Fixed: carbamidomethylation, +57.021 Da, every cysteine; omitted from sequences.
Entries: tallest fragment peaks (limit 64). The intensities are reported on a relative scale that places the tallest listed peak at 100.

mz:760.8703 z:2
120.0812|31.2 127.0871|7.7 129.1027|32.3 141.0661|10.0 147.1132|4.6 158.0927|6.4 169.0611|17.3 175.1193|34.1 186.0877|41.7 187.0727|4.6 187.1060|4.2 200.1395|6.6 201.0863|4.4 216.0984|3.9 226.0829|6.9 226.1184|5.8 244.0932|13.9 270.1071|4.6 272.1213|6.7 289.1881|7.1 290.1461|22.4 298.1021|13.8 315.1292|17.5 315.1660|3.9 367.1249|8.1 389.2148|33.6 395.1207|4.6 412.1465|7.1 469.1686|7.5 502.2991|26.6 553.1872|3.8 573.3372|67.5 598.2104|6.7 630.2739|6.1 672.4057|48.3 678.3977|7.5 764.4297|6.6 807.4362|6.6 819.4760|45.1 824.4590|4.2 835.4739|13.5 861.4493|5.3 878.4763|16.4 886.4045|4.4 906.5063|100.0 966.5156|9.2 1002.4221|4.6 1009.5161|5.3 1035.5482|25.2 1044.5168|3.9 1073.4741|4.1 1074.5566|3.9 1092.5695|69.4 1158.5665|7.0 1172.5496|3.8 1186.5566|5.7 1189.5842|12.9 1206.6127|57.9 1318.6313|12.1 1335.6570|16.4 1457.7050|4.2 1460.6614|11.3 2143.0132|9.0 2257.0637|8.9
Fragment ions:
imm. F 120.0812
a(2) 158.0927
b(2)-NH3 169.0611
y(1) 175.1193
b(2) 186.0877
GE internal 187.0727
NE-CO internal 216.0984
NE-H2O internal 226.0829
NE internal 244.0932
y(2) 290.1461
b(3)-NH3 298.1021
b(3) 315.1292
y(3) 389.2148
b(4)-NH3 412.1465
b(5)-NH3 469.1686
y(4) 502.2991
y(5) 573.3372
b(6)-NH3 598.2104
y(6) 672.4057
y(7) 819.4760
y(8) 906.5063
b(10)-NH3 1002.4221
y(9) 1035.5482
y(10)-H2O 1074.5566
y(10) 1092.5695
y(11)-NH3 1189.5842
y(11) 1206.6127
y(12)-NH3 1318.6313
y(12) 1335.6570
Sequence: ANENGESFVALVDR 99%
Precursor mass error: -0.4 ppm; Backbone bonds with an ion: 12 of 13

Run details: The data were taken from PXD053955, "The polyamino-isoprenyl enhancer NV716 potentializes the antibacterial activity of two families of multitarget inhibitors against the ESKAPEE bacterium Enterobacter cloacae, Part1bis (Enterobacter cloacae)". The origin of the sample is Enterobacter cloacae. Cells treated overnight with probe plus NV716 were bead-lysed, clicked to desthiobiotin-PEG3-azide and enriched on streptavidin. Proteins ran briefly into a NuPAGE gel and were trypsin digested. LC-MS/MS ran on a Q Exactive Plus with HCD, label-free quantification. Experimental condition: strain: ATCC 23355; material: cell lysate; extract: streptavidin enrichment of click-labelled proteins. Enzymatic digestion was performed using trypsin. Mass spectrometer used: Q Exactive Plus. The peak lists were processed by MaxQuant, which moves fragments of known charge to their 1+ m/z.